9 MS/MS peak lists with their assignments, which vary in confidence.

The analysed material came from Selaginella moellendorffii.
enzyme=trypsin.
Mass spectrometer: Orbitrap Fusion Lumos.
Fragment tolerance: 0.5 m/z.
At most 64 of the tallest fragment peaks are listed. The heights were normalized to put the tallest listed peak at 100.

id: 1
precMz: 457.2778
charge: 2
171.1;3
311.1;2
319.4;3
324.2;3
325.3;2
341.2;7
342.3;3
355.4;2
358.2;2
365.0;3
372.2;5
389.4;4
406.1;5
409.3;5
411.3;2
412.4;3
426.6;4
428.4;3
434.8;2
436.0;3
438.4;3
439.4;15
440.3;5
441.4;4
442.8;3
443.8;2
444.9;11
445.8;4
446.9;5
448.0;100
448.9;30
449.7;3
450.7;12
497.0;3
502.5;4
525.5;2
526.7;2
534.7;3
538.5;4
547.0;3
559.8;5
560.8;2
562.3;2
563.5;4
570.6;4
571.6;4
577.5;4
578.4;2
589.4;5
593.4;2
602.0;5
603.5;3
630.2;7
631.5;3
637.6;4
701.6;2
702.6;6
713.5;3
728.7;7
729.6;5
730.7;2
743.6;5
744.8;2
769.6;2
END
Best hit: VALQIVDR (30%); another sequence or form (70%)
Explained peaks: 389.4: y3, 412.4: b4, 448.0: prec-18(2+), 502.5: y4, 525.5: b5, 743.6: y6, 744.8: y6 isotope

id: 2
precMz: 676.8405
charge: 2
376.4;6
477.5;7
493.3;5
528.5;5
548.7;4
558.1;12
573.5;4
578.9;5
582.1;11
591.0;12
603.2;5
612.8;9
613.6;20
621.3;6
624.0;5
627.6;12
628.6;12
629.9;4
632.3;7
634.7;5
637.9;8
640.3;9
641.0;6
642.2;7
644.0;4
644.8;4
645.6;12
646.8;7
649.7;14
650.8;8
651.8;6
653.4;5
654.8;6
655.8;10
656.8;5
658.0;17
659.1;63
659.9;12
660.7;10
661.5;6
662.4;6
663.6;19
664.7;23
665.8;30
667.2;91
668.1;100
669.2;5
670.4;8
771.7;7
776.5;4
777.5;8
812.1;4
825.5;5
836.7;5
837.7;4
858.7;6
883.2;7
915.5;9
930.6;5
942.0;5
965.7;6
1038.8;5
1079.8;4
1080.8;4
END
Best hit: ATTNEM(ox)LVTASAK (85%); another sequence or form (15%)
Modified residues: oxidation on M6
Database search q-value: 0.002
Explained peaks: 376.4: y4, 477.5: y5, 591.0: y11(2+), 668.1: prec-18(2+), 777.5: b7

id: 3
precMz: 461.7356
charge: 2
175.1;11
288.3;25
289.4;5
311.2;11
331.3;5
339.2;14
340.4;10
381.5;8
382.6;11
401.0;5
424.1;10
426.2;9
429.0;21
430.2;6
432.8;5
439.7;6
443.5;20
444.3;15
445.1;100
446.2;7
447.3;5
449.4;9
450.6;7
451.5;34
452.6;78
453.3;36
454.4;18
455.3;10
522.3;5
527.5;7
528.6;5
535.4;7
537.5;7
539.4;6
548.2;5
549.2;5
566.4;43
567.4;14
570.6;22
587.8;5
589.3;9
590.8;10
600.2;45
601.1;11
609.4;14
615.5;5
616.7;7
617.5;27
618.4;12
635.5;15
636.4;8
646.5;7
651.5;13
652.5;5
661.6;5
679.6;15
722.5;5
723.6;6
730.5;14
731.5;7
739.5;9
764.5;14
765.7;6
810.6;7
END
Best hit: ENIDYIR (90%)
Modified residues: none
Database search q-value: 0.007
Explained peaks: 175.1: y1, 288.3: y2, 339.2: b3-18, 451.5: y3, 452.6: prec-18(2+), 566.4: y4, 567.4: y4 isotope, 617.5: b5-18, 635.5: b5, 636.4: b5 isotope, 661.6: y5-18, 679.6: y5, 730.5: b6-18

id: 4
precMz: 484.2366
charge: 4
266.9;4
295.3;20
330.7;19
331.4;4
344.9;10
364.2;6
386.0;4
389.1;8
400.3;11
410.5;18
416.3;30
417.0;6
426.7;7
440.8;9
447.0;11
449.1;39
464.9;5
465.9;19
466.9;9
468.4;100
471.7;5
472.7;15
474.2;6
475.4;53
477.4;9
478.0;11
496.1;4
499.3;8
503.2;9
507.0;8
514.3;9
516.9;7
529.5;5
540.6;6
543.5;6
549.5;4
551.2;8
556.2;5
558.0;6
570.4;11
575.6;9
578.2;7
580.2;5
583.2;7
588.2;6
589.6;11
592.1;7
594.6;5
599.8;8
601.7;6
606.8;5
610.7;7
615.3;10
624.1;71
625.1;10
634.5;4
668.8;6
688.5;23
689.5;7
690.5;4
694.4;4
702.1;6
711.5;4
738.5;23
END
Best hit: HEQHGVPHGM(ox)THGIPQR (75%); another sequence or form (25%)
Explained peaks: 295.3: b5(2+), 344.9: b6(2+), 400.3: y3, 468.4: y13(3+), 507.0: y9(2+), 514.3: b4-18 or y14(3+), 570.4: y5, 575.6: y10(2+), 589.6: b5, 624.1: y11(2+), 688.5: b6, 689.5: b6 isotope

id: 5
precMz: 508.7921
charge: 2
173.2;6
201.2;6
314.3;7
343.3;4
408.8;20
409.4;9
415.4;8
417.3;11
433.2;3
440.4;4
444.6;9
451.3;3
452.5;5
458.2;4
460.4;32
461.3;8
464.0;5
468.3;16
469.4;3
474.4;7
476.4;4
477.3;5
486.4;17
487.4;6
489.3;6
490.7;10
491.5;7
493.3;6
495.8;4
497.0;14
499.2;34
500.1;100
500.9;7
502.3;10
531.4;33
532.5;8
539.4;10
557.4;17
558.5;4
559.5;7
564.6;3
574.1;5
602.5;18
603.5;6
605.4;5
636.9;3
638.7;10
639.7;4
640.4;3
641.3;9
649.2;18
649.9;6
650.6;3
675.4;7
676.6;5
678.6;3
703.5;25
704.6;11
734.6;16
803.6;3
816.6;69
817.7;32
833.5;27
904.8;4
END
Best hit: SILTAAPSTR (75%); another sequence or form (25%)
Explained peaks: 173.2: a2, 201.2: b2, 314.3: b3, 408.8: y8(2+), 415.4: b4, 460.4: y4, 461.3: y4 isotope, 468.3: b5-18, 469.4: b5-18 isotope, 486.4: b5, 487.4: b5 isotope, 500.1: prec-18(2+), 531.4: y5, 532.5: y5 isotope, 539.4: b6-18, 557.4: b6, 558.5: b6 isotope, 602.5: y6, 603.5: y6 isotope, 703.5: y7, 704.6: y7 isotope, 816.6: y8, 817.7: y8 isotope

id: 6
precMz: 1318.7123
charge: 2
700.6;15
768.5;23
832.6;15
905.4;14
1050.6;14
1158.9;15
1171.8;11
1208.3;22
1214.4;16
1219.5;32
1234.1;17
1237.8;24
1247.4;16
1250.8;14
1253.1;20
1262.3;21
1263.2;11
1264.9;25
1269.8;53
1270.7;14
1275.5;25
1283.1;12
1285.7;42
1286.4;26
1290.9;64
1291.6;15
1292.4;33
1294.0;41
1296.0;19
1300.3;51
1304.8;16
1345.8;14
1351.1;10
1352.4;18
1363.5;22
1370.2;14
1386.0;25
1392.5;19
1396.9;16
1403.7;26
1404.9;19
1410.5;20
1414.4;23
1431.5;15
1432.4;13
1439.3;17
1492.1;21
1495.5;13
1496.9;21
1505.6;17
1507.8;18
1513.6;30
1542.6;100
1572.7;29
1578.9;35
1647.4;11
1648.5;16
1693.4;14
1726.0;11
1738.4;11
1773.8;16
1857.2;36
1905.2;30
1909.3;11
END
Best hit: unassigned

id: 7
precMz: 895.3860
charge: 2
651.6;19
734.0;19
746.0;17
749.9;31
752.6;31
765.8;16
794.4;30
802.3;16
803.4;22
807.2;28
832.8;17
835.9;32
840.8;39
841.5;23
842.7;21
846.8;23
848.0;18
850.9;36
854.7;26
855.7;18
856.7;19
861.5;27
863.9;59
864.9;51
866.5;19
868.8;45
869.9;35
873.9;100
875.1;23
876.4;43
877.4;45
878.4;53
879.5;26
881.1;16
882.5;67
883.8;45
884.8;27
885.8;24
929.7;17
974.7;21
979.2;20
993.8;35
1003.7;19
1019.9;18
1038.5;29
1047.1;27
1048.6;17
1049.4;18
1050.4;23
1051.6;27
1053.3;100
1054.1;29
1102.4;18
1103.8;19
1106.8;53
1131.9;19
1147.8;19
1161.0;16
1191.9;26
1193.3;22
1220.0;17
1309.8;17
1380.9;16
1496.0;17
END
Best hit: M(ox)M(ox)DADNSGAITFDELK (35%); another sequence or form (65%)
Explained peaks: 651.6: y5, 752.6: y6, 993.8: y9, 1038.5: b10, 1309.8: y12, 1380.9: y13, 1496.0: y14

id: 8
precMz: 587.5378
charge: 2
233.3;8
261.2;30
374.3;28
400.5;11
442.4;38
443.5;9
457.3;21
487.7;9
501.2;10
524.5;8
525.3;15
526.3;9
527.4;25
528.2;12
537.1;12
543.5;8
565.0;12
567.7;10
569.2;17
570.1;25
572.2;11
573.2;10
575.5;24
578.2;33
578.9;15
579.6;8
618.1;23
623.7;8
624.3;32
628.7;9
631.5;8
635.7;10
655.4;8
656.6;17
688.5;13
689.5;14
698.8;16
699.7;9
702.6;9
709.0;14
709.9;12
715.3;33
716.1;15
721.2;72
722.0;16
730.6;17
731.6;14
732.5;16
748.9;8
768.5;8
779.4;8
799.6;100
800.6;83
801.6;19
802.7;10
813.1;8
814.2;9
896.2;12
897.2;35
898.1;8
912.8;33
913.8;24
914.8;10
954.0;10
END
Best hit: no reliable match

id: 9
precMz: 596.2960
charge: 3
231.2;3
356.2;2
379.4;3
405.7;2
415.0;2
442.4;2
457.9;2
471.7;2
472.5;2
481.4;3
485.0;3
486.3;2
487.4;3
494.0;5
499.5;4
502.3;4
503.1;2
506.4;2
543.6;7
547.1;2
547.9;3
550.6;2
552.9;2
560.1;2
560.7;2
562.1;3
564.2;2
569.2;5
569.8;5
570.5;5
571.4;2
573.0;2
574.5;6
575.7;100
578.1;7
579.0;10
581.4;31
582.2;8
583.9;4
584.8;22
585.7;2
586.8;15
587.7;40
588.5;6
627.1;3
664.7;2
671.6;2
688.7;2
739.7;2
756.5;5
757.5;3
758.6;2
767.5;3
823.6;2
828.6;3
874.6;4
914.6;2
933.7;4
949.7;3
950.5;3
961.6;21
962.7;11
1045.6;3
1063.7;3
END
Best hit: no peptide assigned